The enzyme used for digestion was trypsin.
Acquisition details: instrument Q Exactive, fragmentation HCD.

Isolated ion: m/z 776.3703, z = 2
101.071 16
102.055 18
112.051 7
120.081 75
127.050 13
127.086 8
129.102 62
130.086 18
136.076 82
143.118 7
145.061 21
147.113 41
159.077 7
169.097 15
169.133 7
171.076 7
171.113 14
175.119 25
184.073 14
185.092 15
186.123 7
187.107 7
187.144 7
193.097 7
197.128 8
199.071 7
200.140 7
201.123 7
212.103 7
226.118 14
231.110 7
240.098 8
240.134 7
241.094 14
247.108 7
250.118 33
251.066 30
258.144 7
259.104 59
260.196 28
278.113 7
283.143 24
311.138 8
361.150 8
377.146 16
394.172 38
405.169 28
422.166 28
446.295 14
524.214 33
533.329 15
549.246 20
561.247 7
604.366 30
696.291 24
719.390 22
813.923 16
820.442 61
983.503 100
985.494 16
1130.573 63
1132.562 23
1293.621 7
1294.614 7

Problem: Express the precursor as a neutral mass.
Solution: Neutral mass = 2 × (m/z − 1.00728) = 1550.726 Da.

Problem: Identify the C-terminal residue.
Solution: Lysine [K].

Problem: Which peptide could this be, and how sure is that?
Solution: GSNYFYTDASSVLK 99%

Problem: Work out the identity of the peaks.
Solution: 120.081: immonium F | 127.050: b2-H2O | 129.102: y1-H2O | 130.086: y1-NH3 | 136.076: immonium Y | 145.061: b2 | 147.113: y1 | 159.077: internal AS | 169.097: internal SV-H2O | 187.107: internal SV | 231.110: a3 | 241.094: b3-H2O | 250.118: internal NY-CO | 259.104: b3 | 260.196: y2 | 278.113: internal NY | 283.143: internal YF-CO | 311.138: internal YF | 394.172: a4 | 422.166: b4 | 446.295: y4 | 533.329: y5 | 604.366: y6 | 719.390: y7 | 820.442: y8 | 983.503: y9 | 1130.573: y10

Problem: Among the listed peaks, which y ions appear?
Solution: y1, y2, y4, y5, y6, y7, y8, y9 and y10.

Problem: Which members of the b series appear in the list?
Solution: b2, b3 and b4.